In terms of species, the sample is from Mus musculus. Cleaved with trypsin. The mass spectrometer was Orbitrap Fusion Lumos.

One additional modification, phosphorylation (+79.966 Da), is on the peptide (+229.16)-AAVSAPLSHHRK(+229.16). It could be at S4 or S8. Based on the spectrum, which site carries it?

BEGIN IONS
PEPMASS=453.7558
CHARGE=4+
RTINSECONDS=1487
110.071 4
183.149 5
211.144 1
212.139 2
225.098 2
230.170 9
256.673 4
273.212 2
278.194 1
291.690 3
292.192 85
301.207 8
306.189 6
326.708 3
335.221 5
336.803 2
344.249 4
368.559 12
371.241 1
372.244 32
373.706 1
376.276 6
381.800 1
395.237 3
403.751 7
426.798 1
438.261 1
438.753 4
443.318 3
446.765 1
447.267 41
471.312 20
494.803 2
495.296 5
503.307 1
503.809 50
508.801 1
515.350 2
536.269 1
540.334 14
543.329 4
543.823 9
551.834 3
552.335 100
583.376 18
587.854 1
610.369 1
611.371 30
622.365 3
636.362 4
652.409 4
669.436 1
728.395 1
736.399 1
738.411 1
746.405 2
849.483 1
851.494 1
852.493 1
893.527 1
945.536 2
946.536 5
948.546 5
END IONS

Answer: S4 ((+229.16)-AAVS(+79.97)APLSHHRK(+229.16)). It is S4, and not S8, that fits y5++ at 447.267, y6++ at 503.809 and y7++ at 552.335.

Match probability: 99%
Peak labels: 552.335: y7++, 503.809: y6++, 447.267: y5++, 372.244: b2, 611.371: b5-H3PO4, 471.312: b3, 540.334: b4-H3PO4, 368.559: y7+++, 543.823: y7-NH3++, 230.170: tag ion, 301.207: b1, 403.751: y4++, 376.276: y1, 183.149: internal PL-CO, 335.221: y3++, 495.296: y6-NH3++, 344.249: a2, 438.753: y5-NH3++, 652.409: y3-NH3, 543.329: y7-H2O++, 110.071: imm. H, 443.318: a3, 395.237: y4-NH3++, 622.365: y9-H3PO4++, 326.708: y3-NH3++, 494.803: y6-H2O++, 273.212: a1, 515.350: y2-NH3, 225.098: internal SH, 211.144: internal PL, 669.436: y3, 438.261: y5-H2O++, 728.395: internal PLSHHR, 587.854: y8++, 893.527: y5